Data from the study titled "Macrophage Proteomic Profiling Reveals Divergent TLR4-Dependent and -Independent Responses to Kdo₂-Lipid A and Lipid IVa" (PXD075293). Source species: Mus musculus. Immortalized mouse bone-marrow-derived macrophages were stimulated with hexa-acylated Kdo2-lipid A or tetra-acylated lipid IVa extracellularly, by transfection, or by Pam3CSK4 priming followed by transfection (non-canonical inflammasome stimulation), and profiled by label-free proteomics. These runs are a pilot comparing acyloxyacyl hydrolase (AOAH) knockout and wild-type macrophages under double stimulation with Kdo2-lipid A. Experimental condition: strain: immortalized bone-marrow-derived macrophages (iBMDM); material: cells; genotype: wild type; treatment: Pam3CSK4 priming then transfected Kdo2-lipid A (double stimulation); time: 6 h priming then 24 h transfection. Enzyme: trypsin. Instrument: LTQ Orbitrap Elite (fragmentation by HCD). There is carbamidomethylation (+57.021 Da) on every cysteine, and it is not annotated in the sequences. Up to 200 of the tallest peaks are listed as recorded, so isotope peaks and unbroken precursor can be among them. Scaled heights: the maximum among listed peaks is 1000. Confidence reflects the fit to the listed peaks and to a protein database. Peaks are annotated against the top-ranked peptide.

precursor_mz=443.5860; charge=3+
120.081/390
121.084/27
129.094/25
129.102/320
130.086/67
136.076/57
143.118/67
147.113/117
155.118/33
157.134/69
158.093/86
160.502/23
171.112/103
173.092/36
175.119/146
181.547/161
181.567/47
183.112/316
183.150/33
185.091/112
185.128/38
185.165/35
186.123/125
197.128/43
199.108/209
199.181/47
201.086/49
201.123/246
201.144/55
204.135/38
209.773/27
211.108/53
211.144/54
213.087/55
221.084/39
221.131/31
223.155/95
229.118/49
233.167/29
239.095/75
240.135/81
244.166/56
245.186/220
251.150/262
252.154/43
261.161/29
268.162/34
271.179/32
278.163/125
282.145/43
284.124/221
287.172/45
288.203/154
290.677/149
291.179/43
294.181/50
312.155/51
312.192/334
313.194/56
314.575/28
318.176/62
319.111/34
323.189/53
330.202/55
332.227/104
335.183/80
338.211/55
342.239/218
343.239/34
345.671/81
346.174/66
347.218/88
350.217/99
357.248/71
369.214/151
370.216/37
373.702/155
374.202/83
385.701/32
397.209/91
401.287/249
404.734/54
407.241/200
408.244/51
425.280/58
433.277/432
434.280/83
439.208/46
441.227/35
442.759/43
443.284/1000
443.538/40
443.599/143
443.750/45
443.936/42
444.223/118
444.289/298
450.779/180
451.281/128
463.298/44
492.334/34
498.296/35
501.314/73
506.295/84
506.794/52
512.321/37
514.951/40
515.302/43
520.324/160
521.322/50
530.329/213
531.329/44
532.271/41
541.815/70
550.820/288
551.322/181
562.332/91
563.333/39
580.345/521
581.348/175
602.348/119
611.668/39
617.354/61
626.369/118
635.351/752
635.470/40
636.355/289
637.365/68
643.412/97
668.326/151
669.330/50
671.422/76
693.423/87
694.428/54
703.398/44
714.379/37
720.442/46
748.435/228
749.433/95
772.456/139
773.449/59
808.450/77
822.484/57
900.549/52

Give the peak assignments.
175.119 = y1 +R | 288.203 = y2 +L | 401.287 = y3 +L | 530.329 = y4 +E | 643.412 = y5 +L | 772.456 = y6 +E | 900.549 = y7 +K | 450.779 = y7++ | 515.302 = y8++ +E | 550.820 = y9++ +A | 229.118 = b2 +EV | 158.093 = y1-NH3 | 271.179 = y2-NH3 | 512.321 = y4-H2O | 506.295 = y8-H2O++ | 541.815 = y9-H2O++ | 211.108 = b2-H2O | 282.145 = b3-H2O | 668.326 = b6-H2O | 201.123 = a2 | 451.281 = y7++ 13C | 506.794 = y8-H2O++ 13C | 531.329 = y4 13C | 551.322 = y9++ 13C | 669.330 = b6-H2O 13C

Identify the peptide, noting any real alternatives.
EVAEKELELLR, 0.99

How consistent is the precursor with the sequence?
Error in ppm: +1.1 (calculated m/z 443.5855).

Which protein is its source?
Guanylate-binding protein 3 (Gbp3, Q61107), residues 490 to 500.

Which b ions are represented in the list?
b2.